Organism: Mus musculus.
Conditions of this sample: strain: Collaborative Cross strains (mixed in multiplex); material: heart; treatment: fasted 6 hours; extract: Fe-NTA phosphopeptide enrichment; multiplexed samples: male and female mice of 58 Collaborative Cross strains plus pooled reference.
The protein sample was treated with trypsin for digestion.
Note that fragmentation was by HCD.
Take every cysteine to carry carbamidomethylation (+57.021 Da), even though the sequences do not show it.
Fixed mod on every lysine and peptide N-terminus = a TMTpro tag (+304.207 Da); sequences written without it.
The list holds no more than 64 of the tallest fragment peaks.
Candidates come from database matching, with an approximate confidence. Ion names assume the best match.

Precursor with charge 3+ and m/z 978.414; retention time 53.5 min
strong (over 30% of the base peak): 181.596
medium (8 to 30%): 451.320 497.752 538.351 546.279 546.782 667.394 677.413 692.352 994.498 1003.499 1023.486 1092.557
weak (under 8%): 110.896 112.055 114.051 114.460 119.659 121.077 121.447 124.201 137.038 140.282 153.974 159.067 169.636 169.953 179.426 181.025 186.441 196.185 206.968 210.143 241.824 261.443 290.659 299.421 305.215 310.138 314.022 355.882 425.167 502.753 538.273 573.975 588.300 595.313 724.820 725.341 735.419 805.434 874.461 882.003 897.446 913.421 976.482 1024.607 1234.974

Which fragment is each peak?
mz,ion
451.320,y1 +K
538.351,y2 +S
667.394,y3 +E
897.446,y5 +DD
994.498,y6 +P
497.752,y6(2+)
546.279,y7(2+) +P
692.352,b4
805.434,b5 +L
976.482,y6-18
874.461,b6-98
1003.499,b7-98
310.138,PPD internal
425.167,PPDD internal
305.215,whole tag
546.782,y7(2+)+i

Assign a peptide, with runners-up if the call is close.
GNSELS(ph)EAENMDT(ph)PPDDESK, high

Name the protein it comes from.
Interleukin enhancer-binding factor 3 (Ilf3, Q9Z1X4), residues 55 to 74.

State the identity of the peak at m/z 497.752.
m/z: 497.752 | Ion: y6(2+) | Description: the last 6 residues (PDDESK), charge 2+